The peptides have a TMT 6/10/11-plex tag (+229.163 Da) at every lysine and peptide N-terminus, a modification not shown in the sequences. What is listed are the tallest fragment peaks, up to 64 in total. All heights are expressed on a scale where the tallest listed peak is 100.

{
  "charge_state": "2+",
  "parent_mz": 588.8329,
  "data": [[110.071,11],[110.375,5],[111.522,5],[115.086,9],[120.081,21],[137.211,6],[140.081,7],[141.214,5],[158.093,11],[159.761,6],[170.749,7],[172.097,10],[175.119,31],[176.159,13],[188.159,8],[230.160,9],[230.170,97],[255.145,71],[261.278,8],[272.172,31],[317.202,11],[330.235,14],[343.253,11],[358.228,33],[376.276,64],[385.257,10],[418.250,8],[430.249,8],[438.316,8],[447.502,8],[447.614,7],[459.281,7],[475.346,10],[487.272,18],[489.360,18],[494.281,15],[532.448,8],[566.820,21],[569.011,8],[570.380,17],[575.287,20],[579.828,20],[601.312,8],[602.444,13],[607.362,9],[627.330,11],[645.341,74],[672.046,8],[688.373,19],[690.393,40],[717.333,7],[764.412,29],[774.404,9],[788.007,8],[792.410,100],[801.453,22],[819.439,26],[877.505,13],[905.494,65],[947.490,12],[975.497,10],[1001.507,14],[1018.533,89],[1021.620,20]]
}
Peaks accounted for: 175.119 = y1, 272.172 = y2, 385.257 = y3, 690.393 = y6, 819.439 = y7, 358.228 = b1, 487.272 = b2, 645.341 = b4, 792.410 = b5, 905.494 = b6, 158.093 = y1-NH3, 255.145 = y2-NH3, 627.330 = b4-H2O, 774.404 = b5-H2O, 330.235 = a1, 459.281 = a2, 764.412 = a5, 877.505 = a6, 579.828 = precursor-H2O++, 120.081 = imm(F), 230.170 = intact tag
First choice: QEGTFLPR
How sure: 0.99
PTMs: only the fixed ones; Molecular formula: C50[13C]4H86N13[15N]O15; Calculated mass: 1175.6502 Da; Mass error: +0.9 ppm; Share of listed intensity explained: 55%; Residues whose order the peaks leave open: G3-T4

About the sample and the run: In terms of species, the sample is from Canis lupus familiaris. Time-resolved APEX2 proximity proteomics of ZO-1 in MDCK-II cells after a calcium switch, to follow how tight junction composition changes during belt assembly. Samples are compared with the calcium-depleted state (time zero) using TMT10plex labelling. Protease used: trypsin. Which instrument? Orbitrap Fusion Lumos.